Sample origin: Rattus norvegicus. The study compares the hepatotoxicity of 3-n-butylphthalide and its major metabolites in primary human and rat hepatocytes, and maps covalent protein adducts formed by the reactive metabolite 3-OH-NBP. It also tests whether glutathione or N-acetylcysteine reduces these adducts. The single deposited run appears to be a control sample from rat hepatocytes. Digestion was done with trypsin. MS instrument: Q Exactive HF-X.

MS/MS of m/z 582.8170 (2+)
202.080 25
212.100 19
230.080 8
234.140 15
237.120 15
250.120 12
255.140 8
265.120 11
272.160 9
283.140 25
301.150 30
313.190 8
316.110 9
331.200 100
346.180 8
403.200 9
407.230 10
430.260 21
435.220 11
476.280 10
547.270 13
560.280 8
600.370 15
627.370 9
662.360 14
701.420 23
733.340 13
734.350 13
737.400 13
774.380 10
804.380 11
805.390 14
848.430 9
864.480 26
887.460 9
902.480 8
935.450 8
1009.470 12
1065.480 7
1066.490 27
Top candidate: NSVYTGIVPSK (very high, 99%)
Molecular formula: C52H85N13O17
Monoisotopic mass: 1163.6186 Da
Share of listed intensity explained: 49%
Cleavages seen: 6 of 10
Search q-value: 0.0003
Precursor neutral mass: 1163.619 Da
Stretches of unproven order: N1-S2, G6-I7, P9-K11
Ion assignments: 331.200 [y3], 430.260 [y4], 600.370 [y6], 701.420 [y7], 864.480 [y8], 202.080 [b2], 301.150 [b3], 313.190 [y3-H2O], 283.140 [b3-H2O], 265.120 [int(YT)], 272.160 [int(TGI)], 435.220 [int(YTGI)]